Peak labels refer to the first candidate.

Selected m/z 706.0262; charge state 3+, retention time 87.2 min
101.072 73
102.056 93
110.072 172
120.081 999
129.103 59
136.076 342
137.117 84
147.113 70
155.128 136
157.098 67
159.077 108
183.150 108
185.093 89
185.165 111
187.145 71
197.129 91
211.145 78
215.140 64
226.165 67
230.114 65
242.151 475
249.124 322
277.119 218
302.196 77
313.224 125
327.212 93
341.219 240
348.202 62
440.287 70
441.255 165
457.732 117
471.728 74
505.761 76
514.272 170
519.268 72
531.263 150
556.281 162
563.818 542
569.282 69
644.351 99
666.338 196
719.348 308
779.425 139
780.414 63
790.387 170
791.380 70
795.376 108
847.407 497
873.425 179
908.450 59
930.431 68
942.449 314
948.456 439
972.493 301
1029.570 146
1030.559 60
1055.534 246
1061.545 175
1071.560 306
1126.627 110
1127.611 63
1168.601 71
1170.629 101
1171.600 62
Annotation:
y1 +K[+8.0142]	155.128
y2 +A	226.165
y3 +T	327.212
y4 +N	441.255
y5 +D	556.281
y6 +Y	719.348
y7 +A	790.387
y8 +G	847.407
y9 +T	948.456
y10 +L	1061.545
b2 +FE	277.119
b7	795.376
b8 +F	942.449
b8++	471.728
b9 +L	1055.534
b10 +L	1168.601
y1-H2O	137.117
y9-H2O	930.431
b9-H2O++	519.268
a2	249.124
int TG	159.077
int PI-CO	183.150
int LT-CO	187.145
int LT-H2O	197.129
int PI	211.145
int LT	215.140
int TGA	230.114
int PIH	348.202
int PIHGNF	666.338
imm(E)	102.056
imm(H)	110.072
imm(F)	120.081
imm(Y)	136.076
Assignment: FEPIHGNFLLTGAYDNTAK[+8.0142]
Confidence: almost certain
Close rivals: -
Calculated mass: 2115.0517 Da | Precursor error: +2.4 ppm | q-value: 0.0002 | Protein's organism: Homo sapiens | Observed mass: 2115.057 Da

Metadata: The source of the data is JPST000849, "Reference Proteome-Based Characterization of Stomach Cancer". In terms of species, the sample is from Homo sapiens. Gastric cancer cell lysates mixed with a heavy SILAC-labelled reference proteome, digested, peptides fractionated, and fractions analysed by LC-MS/MS on a Q Exactive. Conditions of this sample: strain: SNU-16; material: cells; health: stomach cancer; fraction: fraction 6. The enzyme used for digestion was trypsin. Setup: Q Exactive, HCD.